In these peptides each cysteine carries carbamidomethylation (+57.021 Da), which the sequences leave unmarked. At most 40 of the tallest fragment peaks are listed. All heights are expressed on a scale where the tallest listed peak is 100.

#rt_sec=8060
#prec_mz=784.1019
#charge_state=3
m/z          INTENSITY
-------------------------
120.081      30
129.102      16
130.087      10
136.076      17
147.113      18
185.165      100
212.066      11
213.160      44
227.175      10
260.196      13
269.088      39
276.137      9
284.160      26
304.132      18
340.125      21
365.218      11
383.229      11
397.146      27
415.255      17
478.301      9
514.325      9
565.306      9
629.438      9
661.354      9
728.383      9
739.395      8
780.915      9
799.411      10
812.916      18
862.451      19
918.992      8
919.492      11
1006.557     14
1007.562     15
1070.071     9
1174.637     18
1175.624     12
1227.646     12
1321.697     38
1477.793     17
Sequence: LVSTLLVM(ox)GVFSDEDVKQILK (confidence 0.99)
Error: -1.1 ppm
Intensity explained: 64%
Cleavages seen: 10 of 20
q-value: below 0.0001
From protein: Ryanodine receptor 1 (Ryr1, E9PZQ0)
Taxon: Mus musculus
Order not shown by the fragments: L1-V2, S3-L5, G9-V10, S12-V16, K17-I19
Assigned peaks: imm(F) = 120.081 | y1-H2O = 129.102 | y1-NH3 = 130.087 | y1 = 147.113 | a2 = 185.165 | b2 = 213.160 | LL internal = 227.175 | y2 = 260.196 | VM(ox)G internal = 304.132 | b4-H2O = 383.229 | STLL internal = 415.255 | b5 = 514.325 | y5 = 629.438 | y11++ = 661.354 | y13++ = 739.395 | y14-CH4SO++ = 780.915 | y14++ = 812.916 | y15++ = 862.451 | y16++ = 918.992 | y16++ iso1 = 919.492 | y10 = 1174.637 | y11 = 1321.697 | y13 = 1477.793

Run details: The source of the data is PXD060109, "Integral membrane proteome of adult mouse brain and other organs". The sample comes from Mus musculus. Proteolysis: trypsin.